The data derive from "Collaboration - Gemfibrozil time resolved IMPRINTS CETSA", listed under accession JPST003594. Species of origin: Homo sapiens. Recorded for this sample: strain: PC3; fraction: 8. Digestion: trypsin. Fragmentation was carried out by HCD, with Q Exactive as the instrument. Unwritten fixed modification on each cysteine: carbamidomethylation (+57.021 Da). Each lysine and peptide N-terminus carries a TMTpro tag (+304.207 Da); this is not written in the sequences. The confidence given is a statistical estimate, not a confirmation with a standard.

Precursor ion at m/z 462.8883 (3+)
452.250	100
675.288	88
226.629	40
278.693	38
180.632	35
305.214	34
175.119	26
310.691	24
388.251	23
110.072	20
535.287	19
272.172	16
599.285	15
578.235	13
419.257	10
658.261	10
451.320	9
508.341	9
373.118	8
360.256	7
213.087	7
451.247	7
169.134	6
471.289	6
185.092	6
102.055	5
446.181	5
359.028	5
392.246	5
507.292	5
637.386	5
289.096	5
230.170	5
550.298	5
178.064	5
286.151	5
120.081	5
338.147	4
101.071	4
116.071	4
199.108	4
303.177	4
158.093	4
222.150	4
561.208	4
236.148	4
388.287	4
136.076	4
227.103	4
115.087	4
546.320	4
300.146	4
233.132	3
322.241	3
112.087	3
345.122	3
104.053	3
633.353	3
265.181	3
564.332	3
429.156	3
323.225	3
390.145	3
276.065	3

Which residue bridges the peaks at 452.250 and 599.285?
The two peaks differ by 147.035; this matches methionine (M) with oxidation, residue mass 147.035.

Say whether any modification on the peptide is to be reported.
Yes. What should be reported: oxidation on M1 and oxidation on M2.

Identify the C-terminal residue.
R, arginine.

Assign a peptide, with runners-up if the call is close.
M(ox)M(ox)IPDCQR [0.99]

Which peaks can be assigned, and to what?
101.071 immonium Q; 104.053 immonium M; 112.087 immonium R-NH3; 158.093 y1-NH3; 175.119 y1; 286.151 y2-NH3; 303.177 y2; 305.214 intact tag; 338.147 y5 2+; 373.118 int PDC; 446.181 y3-NH3; 452.250 b1; 535.287 b2-CH4SO; 561.208 y4-NH3; 578.235 y4; 599.285 b2; 658.261 y5-NH3; 675.288 y5

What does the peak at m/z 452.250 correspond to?
m/z 452.250 represents b1, namely the first residue (M), charge 1+.

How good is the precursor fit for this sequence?
Calc. m/z 462.8881, error +0.3 ppm.

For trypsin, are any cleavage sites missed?
Missed cleavages: none.

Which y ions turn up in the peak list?
y1, y2, y4 and y5.